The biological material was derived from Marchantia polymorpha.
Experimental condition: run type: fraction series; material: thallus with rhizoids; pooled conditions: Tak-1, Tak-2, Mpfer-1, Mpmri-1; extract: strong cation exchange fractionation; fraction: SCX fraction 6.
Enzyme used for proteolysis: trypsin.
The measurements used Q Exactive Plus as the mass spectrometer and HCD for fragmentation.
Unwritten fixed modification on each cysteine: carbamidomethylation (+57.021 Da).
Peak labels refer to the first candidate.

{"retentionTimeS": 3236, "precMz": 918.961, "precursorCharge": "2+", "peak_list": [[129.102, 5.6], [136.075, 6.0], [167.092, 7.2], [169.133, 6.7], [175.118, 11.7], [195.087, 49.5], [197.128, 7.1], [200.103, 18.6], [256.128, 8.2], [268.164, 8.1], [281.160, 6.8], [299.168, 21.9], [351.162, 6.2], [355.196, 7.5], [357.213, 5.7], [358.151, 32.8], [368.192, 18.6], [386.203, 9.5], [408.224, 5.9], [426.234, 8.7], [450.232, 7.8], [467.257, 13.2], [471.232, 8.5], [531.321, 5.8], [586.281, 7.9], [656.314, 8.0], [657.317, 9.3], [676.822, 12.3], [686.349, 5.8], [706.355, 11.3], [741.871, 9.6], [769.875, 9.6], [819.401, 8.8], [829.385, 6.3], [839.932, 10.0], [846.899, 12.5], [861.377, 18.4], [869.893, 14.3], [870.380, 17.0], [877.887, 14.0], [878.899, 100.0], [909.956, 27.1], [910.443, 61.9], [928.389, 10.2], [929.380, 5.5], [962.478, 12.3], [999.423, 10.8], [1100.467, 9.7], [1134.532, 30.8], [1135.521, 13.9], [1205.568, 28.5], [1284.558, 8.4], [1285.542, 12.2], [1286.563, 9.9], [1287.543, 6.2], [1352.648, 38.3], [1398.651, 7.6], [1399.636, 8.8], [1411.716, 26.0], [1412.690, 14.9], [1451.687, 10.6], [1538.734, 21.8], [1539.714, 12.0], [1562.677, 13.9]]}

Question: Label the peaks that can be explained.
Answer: 175.118 is y1; 531.321 is y4; 962.478 is y8; 1134.532 is y10; 1205.568 is y11; 1352.648 is y12; 676.822 is y12++; 1451.687 is y13; 1538.734 is y14; 769.875 is y14++; 819.401 is y15++; 200.103 is b2; 299.168 is b3; 386.203 is b4; 281.160 is b3-H2O; 368.192 is b4-H2O; 467.257 is b5-H2O; 686.349 is b7-NH3; 909.956 is prec-H2O++; 910.443 is prec-NH3++; 357.213 is int IKD

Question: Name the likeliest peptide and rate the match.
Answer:
- QAVSVFAGDQSSEIKDR | 0.99

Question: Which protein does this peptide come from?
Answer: Beta-adaptin-like protein (AXG93_669s1180, A0A176WAC2), residues 596 to 612; the same sequence is also encoded elsewhere (other genes: 1).